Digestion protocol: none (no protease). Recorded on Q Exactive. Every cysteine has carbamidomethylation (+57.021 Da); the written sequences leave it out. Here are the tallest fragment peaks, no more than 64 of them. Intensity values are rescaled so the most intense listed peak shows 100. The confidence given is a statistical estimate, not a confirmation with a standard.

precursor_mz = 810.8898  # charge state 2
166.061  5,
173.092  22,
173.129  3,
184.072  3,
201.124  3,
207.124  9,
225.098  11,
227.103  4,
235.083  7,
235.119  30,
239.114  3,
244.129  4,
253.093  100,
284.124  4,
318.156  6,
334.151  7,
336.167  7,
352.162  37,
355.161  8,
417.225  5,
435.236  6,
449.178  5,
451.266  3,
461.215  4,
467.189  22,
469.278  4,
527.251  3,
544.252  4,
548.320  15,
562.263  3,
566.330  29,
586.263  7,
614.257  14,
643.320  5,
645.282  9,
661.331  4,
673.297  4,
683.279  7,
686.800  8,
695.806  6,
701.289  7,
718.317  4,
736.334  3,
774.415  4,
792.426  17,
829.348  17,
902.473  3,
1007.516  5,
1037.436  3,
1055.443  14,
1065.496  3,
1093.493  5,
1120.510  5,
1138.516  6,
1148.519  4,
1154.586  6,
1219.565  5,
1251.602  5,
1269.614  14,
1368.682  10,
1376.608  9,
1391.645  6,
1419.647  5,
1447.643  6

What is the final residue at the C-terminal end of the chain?
Leucine or isoleucine, L/I.

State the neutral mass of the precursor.
The expression (m/z − 1.00728) × 2 evaluates to 1619.765 Da.

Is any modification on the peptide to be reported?
None.

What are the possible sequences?
DHVDFSQPEPHTVL, almost certain

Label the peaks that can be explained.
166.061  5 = none,
173.092  22 = none,
173.129  3 = internal TV-CO,
184.072  3 = none,
201.124  3 = internal TV,
207.124  9 = internal PH-CO,
225.098  11 = a2,
227.103  4 = internal PE,
235.083  7 = b2-H2O,
235.119  30 = internal PH,
239.114  3 = internal HT,
244.129  4 = none,
253.093  100 = b2,
284.124  4 = none,
318.156  6 = internal PHT-H2O,
334.151  7 = b3-H2O,
336.167  7 = internal PHT,
352.162  37 = b3,
355.161  8 = internal QPE,
417.225  5 = none,
435.236  6 = internal PHTV,
449.178  5 = b4-H2O,
451.266  3 = y4-H2O,
461.215  4 = internal PEPH,
467.189  22 = b4,
469.278  4 = y4,
527.251  3 = none,
544.252  4 = none,
548.320  15 = y5-H2O,
562.263  3 = internal PEPHT,
566.330  29 = y5,
586.263  7 = a5,
614.257  14 = b5,
643.320  5 = none,
645.282  9 = b11²⁺,
661.331  4 = internal PEPHTV,
673.297  4 = a6,
683.279  7 = b6-H2O,
686.800  8 = b12-H2O²⁺,
695.806  6 = b12²⁺,
701.289  7 = b6,
718.317  4 = none,
736.334  3 = b13-H2O²⁺,
774.415  4 = y7-H2O,
792.426  17 = y7,
829.348  17 = b7,
902.473  3 = y8-H2O,
1007.516  5 = y9,
1037.436  3 = b9-H2O,
1055.443  14 = b9,
1065.496  3 = none,
1093.493  5 = none,
1120.510  5 = none,
1138.516  6 = none,
1148.519  4 = none,
1154.586  6 = y10,
1219.565  5 = none,
1251.602  5 = y11-H2O,
1269.614  14 = y11,
1368.682  10 = y12,
1376.608  9 = none,
1391.645  6 = none,
1419.647  5 = none,
1447.643  6 = none

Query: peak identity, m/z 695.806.
The ion at m/z 695.806 is b12²⁺, corresponding to the first 12 residues (DHVDFSQPEPHT), charge 2+.

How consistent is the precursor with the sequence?
The calculated m/z is 810.8863, so the error is +4.4 ppm.

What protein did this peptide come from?
Semaphorin-7A (Sema7a, Q9QUR8, Mus musculus), residues 62 to 75.

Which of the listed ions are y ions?
y4, y5, y7, y9, y10, y11 and y12.